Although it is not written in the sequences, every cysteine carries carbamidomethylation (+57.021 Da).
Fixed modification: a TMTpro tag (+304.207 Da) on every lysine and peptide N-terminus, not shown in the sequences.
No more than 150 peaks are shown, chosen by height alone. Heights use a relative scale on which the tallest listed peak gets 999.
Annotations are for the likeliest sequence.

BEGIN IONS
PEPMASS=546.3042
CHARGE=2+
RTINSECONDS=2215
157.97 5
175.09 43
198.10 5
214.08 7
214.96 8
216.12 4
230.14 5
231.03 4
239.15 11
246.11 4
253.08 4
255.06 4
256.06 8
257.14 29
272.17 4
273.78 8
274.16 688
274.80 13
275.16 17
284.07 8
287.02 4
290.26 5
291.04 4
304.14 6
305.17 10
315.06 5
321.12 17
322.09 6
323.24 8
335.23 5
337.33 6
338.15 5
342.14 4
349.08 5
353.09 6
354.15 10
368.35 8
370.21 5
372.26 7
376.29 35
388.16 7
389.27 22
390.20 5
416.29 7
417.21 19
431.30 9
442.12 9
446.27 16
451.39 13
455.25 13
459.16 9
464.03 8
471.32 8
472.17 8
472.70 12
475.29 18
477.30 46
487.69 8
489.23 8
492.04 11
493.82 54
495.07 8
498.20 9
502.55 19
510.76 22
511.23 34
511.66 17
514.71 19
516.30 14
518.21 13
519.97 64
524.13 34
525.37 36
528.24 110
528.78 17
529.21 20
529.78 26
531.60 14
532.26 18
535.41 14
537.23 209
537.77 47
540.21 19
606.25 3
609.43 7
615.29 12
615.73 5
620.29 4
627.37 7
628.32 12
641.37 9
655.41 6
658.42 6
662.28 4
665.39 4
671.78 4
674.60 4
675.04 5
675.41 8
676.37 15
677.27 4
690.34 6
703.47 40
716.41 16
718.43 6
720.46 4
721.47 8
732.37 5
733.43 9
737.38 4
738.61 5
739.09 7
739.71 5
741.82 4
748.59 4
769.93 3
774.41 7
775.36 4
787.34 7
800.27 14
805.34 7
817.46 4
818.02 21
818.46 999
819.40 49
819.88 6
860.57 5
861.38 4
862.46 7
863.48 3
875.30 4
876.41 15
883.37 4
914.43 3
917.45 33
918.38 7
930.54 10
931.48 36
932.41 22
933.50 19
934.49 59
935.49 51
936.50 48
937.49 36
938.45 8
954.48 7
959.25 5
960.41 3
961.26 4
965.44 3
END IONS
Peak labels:
818.46 b5
274.16 y2
537.23 precursor-H2O²⁺
819.40 b5 M+1
477.30 b2
175.09 y1
703.47 b4
376.29 b1
917.45 b6
257.14 y2-NH3
389.27 y3
918.38 b6 M+1
390.20 y3 M+1
Candidate: ATPEDVR - high, 99%
Mods: only the fixed ones; Theoretical neutral mass: 1090.5943 Da; Mass error: -0.4 ppm; Backbone bonds with an ion: 5 of 6; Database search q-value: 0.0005; Taxon: Streptomyces formicae; Observed mass: 1090.594 Da; Order not shown by the fragments: P3-E4

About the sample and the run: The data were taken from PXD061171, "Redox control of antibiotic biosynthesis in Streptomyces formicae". The sample is from Streptomyces formicae. Digestion: trypsin. Measured on Orbitrap Eclipse (CID). Fragment tolerance: 0.5 m/z.